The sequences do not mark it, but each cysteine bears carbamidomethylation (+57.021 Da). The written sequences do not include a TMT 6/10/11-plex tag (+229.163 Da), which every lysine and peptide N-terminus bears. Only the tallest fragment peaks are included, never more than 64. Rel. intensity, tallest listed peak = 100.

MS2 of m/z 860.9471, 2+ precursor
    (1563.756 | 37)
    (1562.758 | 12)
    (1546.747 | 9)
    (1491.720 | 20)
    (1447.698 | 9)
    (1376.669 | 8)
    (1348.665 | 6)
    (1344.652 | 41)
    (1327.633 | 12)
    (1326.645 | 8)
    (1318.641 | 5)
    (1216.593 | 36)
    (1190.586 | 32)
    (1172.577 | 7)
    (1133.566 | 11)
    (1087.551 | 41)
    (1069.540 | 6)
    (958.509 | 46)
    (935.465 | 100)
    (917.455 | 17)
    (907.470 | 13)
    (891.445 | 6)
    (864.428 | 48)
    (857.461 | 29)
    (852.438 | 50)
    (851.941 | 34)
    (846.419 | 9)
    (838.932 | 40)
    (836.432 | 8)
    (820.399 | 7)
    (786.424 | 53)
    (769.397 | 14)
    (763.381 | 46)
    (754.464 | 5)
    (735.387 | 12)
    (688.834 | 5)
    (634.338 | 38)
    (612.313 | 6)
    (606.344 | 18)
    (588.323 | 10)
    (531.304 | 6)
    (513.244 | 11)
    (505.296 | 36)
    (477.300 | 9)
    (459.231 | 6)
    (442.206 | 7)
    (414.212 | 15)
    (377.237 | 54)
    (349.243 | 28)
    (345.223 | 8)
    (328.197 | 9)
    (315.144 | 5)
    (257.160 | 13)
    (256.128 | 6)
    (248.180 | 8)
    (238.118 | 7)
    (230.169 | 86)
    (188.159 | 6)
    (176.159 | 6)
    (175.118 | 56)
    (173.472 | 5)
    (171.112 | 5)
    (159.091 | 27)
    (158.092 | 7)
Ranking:
* FQEETAPTGWAVR (0.99)
PTMs: only the fixed ones
Molecular formula: C75[13C]4H118N19[15N]O23
Calculated monoisotopic mass: 1719.8783 Da
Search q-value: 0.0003
Protein's organism: Chaetomium thermophilum
Measured neutral mass: 1719.880 Da
Residues the ladder does not order: P7-T8
Assignments: 935.465 b6 | 230.169 cleaved tag | 175.118 y1 | 377.237 b1 | 786.424 y7 | 852.438 prec-NH3²⁺ | 864.428 b5 | 763.381 b4 | 958.509 y9 | 1087.551 y10 | 1344.652 y12 | 634.338 b3 | 505.296 b2 | 1216.593 y11 | 851.941 prec-H2O²⁺ | 1190.586 b9 | 857.461 y8 | 349.243 a1 | 159.091 imm W | 606.344 a3 | 917.455 b6-H2O | 414.212 internal GWAV | 769.397 y7-NH3 | 907.470 a6 | 257.160 y2-NH3 | 735.387 a4 | 1327.633 y12-NH3 | 513.244 internal PTGWA | 1133.566 b8 | 588.323 y5 | 1447.698 b11 | 328.197 y3-NH3 | 477.300 a2 | 846.419 b5-H2O | 836.432 a5 | 345.223 y3 | 1376.669 b10 | 1326.645 y12-H2O | 238.118 internal PTG-H2O | 1172.577 b9-H2O | 442.206 internal PTGW | 158.092 y1-NH3 | 612.313 internal PTGWAV | 256.128 internal PTG | 1069.540 y10-H2O | 531.304 y4 | 1348.665 a10 | 171.112 internal AV | 315.144 internal GWA

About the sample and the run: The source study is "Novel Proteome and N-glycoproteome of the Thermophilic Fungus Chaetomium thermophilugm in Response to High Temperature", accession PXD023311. organism=Thermochaetoides thermophila. The sample: strain: CGMCC 3.17990; material: mycelium; medium: CCM medium; time: 3 days growth; temperature: 30, 50 and 55 °C mixed in one TMT set; fraction: 17. Digestion protease: trypsin. For these measurements the instrument was Q Exactive Plus and fragmentation was done by HCD.